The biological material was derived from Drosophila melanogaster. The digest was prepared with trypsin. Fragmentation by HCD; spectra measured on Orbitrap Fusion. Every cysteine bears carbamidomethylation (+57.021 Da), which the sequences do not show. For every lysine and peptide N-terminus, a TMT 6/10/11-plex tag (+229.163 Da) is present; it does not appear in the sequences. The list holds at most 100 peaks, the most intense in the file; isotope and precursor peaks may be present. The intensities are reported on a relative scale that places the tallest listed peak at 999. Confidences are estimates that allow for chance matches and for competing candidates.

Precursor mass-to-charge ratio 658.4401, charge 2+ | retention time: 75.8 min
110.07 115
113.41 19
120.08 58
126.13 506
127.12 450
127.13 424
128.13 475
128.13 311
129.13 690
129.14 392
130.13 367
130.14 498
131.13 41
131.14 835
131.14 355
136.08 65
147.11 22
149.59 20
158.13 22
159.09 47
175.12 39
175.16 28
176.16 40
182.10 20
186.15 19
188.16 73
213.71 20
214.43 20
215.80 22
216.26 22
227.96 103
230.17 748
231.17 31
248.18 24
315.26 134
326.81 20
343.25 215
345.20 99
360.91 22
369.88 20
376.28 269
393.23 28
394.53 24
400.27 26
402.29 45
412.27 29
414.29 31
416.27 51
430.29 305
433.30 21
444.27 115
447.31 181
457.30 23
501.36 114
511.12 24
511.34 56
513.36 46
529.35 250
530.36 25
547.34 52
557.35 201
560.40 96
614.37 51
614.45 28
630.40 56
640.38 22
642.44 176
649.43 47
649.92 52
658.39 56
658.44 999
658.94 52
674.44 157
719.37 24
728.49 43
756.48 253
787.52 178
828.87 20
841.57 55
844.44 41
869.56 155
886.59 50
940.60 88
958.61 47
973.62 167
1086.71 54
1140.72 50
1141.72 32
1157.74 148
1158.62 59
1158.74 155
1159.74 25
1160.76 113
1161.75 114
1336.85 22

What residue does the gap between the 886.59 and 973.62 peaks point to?
A residue mass of 87.03, that of serine (S), matches the observed gap of 87.03.

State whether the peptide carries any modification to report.
None to report.

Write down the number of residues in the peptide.
It contains 8 residues.

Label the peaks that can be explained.
parent(2+) (658.44), reporter (131.14), cleaved tag (230.17), reporter (129.13), reporter (126.13), reporter (130.14), reporter (128.13), reporter (127.12), reporter (127.13), reporter (129.14), reporter (130.13), reporter (131.14), reporter (128.13), b2 (430.29), y1 (376.28), b5 (756.48), b3 (529.35), b1 (343.25), y2 (447.31), y5 (787.52), b4 (642.44), y7 (973.62), y4 (674.44), b6 (869.56), a1 (315.26), a3 (501.36), y3 (560.40), b7 (940.60), b3-H2O (511.34), a6 (841.57), parent(2+) M+1 (658.94), parent-NH3(2+) (649.92), y6 (886.59), parent-H2O(2+) (649.43), a2 (402.29), a5 (728.49), reporter (131.13), cleaved tag M+1 (231.17), b2-H2O (412.27), a4 (614.45), b3 M+1 (530.36)

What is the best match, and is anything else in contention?
LSVLNLAK
Match probability: 0.99

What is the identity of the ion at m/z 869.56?
The identity of the m/z 869.56 peak is b6: the first 6 residues (LSVLNL), charge 1+.

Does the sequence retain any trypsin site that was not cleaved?
No, none.

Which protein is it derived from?
Toll-like receptor 7 (Toll-7, Q7KIN0), residues 539 to 546; number of other genes with the same peptide: 3.

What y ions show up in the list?
y1, y2, y3, y4, y5, y6 and y7.